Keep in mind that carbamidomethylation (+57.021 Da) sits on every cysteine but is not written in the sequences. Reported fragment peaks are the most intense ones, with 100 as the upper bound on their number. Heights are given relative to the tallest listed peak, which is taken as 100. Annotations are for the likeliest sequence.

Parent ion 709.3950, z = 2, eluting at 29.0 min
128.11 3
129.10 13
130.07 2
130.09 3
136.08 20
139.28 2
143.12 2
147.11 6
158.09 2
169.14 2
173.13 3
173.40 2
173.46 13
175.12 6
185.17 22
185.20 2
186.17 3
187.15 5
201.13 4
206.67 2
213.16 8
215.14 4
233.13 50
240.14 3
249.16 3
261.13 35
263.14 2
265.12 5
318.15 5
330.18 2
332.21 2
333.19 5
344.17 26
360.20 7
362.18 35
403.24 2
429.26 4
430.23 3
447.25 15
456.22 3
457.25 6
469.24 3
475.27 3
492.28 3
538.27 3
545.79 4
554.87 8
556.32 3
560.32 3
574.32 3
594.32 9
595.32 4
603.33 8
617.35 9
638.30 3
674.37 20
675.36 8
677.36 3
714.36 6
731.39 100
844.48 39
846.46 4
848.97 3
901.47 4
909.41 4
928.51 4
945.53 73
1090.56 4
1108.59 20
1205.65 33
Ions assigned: y1 = 175.12, y5 = 560.32, y6 = 617.35, y7 = 674.37, y8 = 731.39, y9 = 844.48, y10 = 945.53, y11 = 1108.59, y12 = 1205.65, y12 2+ = 603.33, b2 = 213.16, y1-NH3 = 158.09, y8-NH3 = 714.36, y10-NH3 = 928.51, y11-H2O 2+ = 545.79, y12-H2O 2+ = 594.32, b5-H2O = 556.32, a2 = 185.17, internal PY-CO = 233.13, internal PY = 261.13, internal YT = 265.12, internal PYT-H2O = 344.17, internal PYT = 362.18, immonium Y = 136.08
Peptide call: VLPYTIGGGIGQSR
Estimated probability: 0.99
Formula: C63H104N18O19 | Calculated mass: 1416.7725 Da | Precursor mass error: +2.1 ppm | Explained intensity: 74% | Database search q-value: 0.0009 | Source protein: Aspartate--ammonia ligase (asnA, P58824) | Protein's organism: Fusobacterium nucleatum | Observed mass: 1416.775 Da

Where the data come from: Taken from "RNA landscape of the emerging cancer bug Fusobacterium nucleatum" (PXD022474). The sample is from Fusobacterium nucleatum subsp. nucleatum ATCC 23726. Sample conditions: strain: ATCC 23726. Enzyme: trypsin. Fragmentation: HCD; instrument: Orbitrap Fusion.